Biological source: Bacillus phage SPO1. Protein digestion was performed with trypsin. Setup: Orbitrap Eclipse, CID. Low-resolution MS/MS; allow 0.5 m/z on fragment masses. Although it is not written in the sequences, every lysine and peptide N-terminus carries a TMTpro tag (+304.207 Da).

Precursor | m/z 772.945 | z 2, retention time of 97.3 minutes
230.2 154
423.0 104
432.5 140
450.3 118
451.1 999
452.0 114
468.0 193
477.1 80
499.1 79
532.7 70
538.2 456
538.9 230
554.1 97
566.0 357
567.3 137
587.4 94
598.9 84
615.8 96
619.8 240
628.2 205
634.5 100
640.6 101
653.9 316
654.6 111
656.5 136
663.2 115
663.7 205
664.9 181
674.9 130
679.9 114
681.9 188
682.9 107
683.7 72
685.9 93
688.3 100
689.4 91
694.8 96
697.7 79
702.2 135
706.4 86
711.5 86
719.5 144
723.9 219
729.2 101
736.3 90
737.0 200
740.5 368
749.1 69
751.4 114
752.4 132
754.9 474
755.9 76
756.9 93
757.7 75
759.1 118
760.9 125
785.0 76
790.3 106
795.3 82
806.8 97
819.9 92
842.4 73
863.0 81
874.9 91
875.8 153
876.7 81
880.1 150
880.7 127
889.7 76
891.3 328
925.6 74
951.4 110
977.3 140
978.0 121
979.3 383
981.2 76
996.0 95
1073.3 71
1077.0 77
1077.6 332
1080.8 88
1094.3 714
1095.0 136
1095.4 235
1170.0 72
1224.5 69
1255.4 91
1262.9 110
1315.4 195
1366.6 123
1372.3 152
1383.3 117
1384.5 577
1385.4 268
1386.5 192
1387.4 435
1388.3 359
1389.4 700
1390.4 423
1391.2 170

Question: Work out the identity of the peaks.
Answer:
y1	451.1
b7	1094.3
b6	979.3
y2	566.0
y7	1077.6
y5	891.3
b3	653.9
b1	468.0
b5	880.1
y1 iso1	452.0
b4-H2O	749.1

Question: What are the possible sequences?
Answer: {"M[Dioxidation]GEIIVDK": "good"}

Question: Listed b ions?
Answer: b1, b3, b5, b6 and b7.

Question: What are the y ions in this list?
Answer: y1, y2, y5 and y7.

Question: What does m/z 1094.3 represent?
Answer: What appears at m/z 1094.3 is b7, namely the first 7 residues (MGEIIVD), charge 1+.